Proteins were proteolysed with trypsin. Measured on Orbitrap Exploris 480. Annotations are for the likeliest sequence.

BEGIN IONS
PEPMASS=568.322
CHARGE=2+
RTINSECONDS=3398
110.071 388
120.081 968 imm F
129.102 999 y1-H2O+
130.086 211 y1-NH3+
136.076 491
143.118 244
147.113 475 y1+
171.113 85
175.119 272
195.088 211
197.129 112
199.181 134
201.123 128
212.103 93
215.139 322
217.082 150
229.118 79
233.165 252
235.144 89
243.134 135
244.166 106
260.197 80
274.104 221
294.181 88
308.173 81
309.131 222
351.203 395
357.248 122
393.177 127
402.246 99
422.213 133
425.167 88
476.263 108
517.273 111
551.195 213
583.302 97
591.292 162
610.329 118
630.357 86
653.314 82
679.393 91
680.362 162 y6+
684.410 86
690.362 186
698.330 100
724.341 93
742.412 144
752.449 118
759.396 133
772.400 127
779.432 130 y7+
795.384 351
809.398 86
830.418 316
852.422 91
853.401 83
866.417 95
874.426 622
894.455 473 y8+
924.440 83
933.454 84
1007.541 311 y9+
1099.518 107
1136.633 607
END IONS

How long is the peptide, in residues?
10 amino acid residues.

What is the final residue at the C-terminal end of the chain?
K (lysine).

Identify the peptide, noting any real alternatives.
#1 KLDVLSGFEK - high, 99%

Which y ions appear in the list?
y1, y6, y7, y8 and y9.

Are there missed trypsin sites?
It contains 1, located after K1.